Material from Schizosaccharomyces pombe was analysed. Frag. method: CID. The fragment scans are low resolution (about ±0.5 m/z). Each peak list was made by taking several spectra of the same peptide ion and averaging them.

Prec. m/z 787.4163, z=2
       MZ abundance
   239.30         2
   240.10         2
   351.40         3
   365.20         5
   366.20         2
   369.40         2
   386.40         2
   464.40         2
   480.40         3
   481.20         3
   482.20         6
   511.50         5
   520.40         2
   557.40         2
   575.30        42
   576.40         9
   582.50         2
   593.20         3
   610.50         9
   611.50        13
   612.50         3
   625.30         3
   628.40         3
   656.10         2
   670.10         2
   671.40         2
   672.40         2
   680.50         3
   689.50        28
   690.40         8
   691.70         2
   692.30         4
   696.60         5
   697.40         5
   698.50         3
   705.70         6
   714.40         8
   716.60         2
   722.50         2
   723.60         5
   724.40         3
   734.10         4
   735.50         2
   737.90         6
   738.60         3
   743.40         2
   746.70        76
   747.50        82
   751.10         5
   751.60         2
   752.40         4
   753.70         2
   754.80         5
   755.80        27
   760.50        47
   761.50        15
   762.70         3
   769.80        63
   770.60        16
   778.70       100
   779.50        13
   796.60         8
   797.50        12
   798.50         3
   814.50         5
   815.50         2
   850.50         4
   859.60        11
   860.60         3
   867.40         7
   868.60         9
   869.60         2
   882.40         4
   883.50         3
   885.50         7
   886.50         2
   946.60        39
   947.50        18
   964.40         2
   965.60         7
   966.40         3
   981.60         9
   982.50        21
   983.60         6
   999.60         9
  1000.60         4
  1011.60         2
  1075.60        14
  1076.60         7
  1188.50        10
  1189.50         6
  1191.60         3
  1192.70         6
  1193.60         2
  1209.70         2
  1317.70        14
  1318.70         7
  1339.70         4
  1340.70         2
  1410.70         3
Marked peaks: 365.20 (y3+ +M[Oxidation]AK), 575.30 (y5+ +PI), 689.50 (y6+ +N), 760.50 (y7+ +A), 859.60 (y8+ +V), 946.60 (y9+ +S), 1075.60 (y10+ +E), 1317.70 (y12+ +EL), 723.60 (y13++ +K), 628.40 (b5+), 814.50 (b7+ +SV), 885.50 (b8+ +A), 999.60 (b9+ +N), 1209.70 (b11+ +PI), 557.40 (y5-H2O+), 671.40 (y6-H2O+), 672.40 (y6-NH3+), 369.40 (b3-NH3+), 610.50 (b5-H2O+), 611.50 (b5-NH3+), 796.60 (b7-H2O+), 797.50 (b7-NH3+), 868.60 (b8-NH3+), 981.60 (b9-H2O+), 982.50 (b9-NH3+), 1192.70 (b11-NH3+), 1339.70 (b12-NH3+), 1410.70 (b13-NH3+), 714.40 (b13++ or y13-H2O++), 778.70 (p-H2O++), 366.20 (y3+ 13C), 576.40 (y5+ 13C), 612.50 (b5-NH3+ 13C), 690.40 (y6+ 13C), 761.50 (y7+ 13C), 798.50 (b7-NH3+ 13C), 815.50 (b7+ 13C), 860.60 (y8+ 13C), 869.60 (b8-NH3+ 13C), 886.50 (b8+ 13C), 947.50 (y9+ 13C), 983.60 (b9-NH3+ 13C), 1000.60 (b9+ 13C), 1076.60 (y10+ 13C), 1193.60 (b11-NH3+ 13C), 1318.70 (y12+ 13C), 1340.70 (b12-NH3+ 13C)
Peptide call: QKELESVANPIM[Oxidation]AK
Chance of being right: 99%
Modified residues: oxidation on M12 | Calculated mass: 1572.8181 Da | Bonds covered: 9 of 13 | Source protein: Probable heat shock protein ssa2 (ssa2, O59855) | Residues: 594-607 | Organism: Schizosaccharomyces pombe | Order not fixed by the main ion series: E3-L4, P10-I11, M12-K14